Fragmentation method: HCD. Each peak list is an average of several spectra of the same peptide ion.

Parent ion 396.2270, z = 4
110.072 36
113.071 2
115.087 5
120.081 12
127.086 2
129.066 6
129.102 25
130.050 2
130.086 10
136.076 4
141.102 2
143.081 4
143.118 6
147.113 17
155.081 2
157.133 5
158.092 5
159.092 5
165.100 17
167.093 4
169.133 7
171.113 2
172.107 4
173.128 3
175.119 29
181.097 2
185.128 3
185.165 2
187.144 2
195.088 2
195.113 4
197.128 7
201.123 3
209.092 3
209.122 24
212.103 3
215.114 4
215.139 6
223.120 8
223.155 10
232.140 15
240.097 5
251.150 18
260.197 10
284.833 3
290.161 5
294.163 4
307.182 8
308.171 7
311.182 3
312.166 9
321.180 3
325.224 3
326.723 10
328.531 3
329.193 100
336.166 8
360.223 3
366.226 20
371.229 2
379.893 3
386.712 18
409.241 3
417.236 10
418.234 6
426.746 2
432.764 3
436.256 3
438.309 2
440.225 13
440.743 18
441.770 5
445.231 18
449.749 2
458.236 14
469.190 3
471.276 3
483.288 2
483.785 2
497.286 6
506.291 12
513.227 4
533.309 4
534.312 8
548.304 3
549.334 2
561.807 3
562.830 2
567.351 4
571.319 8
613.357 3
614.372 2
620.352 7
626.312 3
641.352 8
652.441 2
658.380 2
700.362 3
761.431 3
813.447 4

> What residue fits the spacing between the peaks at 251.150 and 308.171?
The two peaks differ by 57.021; this matches glycine (G), residue mass 57.021.

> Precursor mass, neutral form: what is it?
Applying (m/z − 1.00728) × 4 yields 1580.879 Da.

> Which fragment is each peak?
175.119,y1
232.140,y2
329.193,y3
165.100,y3(2+)
458.236,y4
571.319,y5
700.362,y6
813.447,y7
471.276,y8(2+)
379.893,y10(3+)
251.150,b2
308.171,b3
445.231,b4
223.120,b4(2+)
641.352,b6
321.180,b6(2+)
441.770,b8(2+)
506.291,b9(2+)
562.830,b10(2+)
158.092,y1-NH3
215.114,y2-NH3
311.182,y3-H2O
312.166,y3-NH3
440.225,y4-H2O
290.161,b3-H2O
432.764,b8-H2O(2+)
497.286,b9-H2O(2+)
223.155,a2
417.236,a4
613.357,a6
127.086,internal PG-CO
143.118,internal LG-CO
155.081,internal PG
167.093,internal GH-CO
169.133,internal PV-CO
171.113,internal LG
195.088,internal GH
197.128,internal PV
325.224,internal PVK
371.229,internal KLE
438.309,internal PVKL
567.351,internal PVKLE
110.072,Imm-H
418.234,a4 isotope

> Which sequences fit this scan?
HLGHPVKLEIEPGR
Reliability: 99%
Lower-ranked matches: n/a